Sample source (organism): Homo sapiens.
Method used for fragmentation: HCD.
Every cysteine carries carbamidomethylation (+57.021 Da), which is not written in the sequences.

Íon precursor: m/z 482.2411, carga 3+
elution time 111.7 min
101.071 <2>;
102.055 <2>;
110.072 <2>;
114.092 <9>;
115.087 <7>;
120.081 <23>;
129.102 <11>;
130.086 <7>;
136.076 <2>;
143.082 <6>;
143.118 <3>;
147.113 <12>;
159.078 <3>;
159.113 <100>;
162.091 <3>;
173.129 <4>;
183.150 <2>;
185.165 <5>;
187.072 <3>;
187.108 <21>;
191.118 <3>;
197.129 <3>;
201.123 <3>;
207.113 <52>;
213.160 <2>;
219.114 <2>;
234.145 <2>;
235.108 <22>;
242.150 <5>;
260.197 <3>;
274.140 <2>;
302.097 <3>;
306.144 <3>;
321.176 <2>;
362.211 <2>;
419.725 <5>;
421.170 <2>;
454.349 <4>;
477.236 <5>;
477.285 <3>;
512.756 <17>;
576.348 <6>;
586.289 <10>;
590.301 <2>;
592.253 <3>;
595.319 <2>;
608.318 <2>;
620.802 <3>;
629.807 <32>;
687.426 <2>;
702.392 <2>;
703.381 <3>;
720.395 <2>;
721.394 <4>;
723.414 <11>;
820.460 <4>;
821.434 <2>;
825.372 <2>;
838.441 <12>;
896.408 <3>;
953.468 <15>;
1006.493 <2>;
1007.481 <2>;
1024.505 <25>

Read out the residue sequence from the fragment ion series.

Precursor m/z = 482.2411, charge = 3+, neutral mass = 1443.701 Da.

Stepping through the y ions from the C-terminus, beginning from water plus a proton (19.018):
y1 147.113: +128.095 = K
y2 234.145: +87.032 = S
y3 321.176: +87.031 = S
y5 576.348: +255.172 = a gap that could be R + V
y6 723.414: +147.066 = F
y7 838.441: +115.027 = D
y8 953.468: +115.027 = D
y9 1024.505: +71.037 = A
Between the last y ion and the whole peptide (MH+): 420.20 = an open gap

b ions, from the N-terminus, starting at a proton (1.007):
b2 187.108: +186.101 = a gap that could be S + V
b3 274.140: +87.032 = S

b 274.140 plus y 1024.505 differs from the neutral mass plus two protons by 147.07 = F

Combined: <gap 186.101>SFADDF<gap 255.172>SSK. These steps give only the mass of each gap.

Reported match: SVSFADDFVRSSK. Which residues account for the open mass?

186.101: SV, 186.100 by calculation
255.172: VR, 255.170 by calculation
Its calculated mass is 1443.699 Da, and the precursor gives 1443.701.

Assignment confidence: 0.99
What each peak is: immonium F at 120.081 | y(1)-H2O at 129.102 | y(1)-NH3 at 130.086 | y(1) at 147.113 | internal AD-CO at 159.078 | a(2) at 159.113 | internal AD at 187.072 | b(2) at 187.108 | internal FA-CO at 191.118 | internal SF-CO at 207.113 | internal FA at 219.114 | y(2) at 234.145 | internal SF at 235.108 | b(3) at 274.140 | internal ADD at 302.097 | internal SFA at 306.144 | y(3) at 321.176 | y(6)++ at 362.211 | y(7)++ at 419.725 | internal SFAD at 421.170 | y(8)++ at 477.236 | y(9)++ at 512.756 | y(5) at 576.348 | y(10)++ at 586.289 | y(11)-H2O++ at 620.802 | y(11)++ at 629.807 | y(6) at 723.414 | y(7) at 838.441 | y(8) at 953.468 | y(9)-H2O at 1006.493 | y(9)-NH3 at 1007.481 | y(9) at 1024.505